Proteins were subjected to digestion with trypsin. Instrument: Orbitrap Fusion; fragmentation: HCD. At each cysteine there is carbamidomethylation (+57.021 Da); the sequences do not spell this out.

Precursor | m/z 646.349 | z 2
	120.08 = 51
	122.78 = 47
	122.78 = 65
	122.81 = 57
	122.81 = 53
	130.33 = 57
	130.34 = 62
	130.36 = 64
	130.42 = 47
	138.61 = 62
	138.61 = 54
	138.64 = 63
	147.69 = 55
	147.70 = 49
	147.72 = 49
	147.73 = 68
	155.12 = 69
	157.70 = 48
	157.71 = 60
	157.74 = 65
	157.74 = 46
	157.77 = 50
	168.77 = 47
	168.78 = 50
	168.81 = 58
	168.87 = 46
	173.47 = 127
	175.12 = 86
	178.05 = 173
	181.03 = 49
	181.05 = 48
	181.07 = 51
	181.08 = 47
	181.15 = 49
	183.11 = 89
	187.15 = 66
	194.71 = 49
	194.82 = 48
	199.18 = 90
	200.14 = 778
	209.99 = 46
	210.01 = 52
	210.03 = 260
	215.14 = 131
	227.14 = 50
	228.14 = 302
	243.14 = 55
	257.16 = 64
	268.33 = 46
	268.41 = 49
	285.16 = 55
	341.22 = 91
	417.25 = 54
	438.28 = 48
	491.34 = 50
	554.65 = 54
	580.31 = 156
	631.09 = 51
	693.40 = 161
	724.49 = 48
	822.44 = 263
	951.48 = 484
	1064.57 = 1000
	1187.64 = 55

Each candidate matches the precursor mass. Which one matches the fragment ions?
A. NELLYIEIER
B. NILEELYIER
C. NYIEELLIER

B

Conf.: very high
Fragment assignments:
ion	m/z
y1	175.12
y3	417.25
y4	580.31
y5	693.40
y6	822.44
y7	951.48
y8	1064.57
b2	228.14
b3	341.22
a2	200.14
int. LE-CO	215.14
int. LE	243.14